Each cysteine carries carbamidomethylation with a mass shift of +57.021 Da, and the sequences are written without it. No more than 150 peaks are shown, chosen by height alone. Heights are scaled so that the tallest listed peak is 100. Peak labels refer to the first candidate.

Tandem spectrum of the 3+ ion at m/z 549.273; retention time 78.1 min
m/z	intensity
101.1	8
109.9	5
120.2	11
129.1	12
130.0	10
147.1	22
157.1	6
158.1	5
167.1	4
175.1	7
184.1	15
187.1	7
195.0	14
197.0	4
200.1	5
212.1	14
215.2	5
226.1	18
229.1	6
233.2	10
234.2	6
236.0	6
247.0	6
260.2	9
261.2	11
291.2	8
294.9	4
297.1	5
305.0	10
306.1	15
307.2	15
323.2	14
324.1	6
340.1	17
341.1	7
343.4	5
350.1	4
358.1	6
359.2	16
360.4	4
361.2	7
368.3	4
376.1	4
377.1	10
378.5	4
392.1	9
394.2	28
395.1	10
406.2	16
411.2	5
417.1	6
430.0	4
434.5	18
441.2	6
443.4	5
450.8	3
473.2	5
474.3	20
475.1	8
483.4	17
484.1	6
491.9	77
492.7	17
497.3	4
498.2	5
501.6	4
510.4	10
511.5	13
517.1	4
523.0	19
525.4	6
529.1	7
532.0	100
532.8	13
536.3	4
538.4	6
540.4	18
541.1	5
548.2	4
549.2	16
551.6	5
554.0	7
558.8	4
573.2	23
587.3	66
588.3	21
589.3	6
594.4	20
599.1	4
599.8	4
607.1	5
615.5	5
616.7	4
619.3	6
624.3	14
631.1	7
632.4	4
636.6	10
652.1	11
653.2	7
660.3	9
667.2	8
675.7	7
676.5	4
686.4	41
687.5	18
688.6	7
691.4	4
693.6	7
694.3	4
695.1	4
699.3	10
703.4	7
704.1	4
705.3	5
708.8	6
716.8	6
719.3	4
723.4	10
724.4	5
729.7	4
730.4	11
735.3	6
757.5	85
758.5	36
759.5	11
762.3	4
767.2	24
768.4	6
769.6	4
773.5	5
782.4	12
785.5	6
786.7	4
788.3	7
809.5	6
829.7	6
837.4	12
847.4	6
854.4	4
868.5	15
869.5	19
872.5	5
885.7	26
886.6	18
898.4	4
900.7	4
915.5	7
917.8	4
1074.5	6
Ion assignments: 260.2 is y3; 1074.5 is b12; 757.5 is b17++
Candidate sequences: {"EASSQAGAVSVSTPNAGL": 0.55, "DWQNTDKAVNWLR": 0.10, "something unlisted": 0.35}
More than one sequence is compatible with the scan.
Measured neutral mass: 1644.797 Da

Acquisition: Origin (species): Homo sapiens. For digestion, trypsin was used. Spectra from Orbitrap Eclipse, fragmentation method HCD. MS2 resolution: low (0.5 m/z tolerance).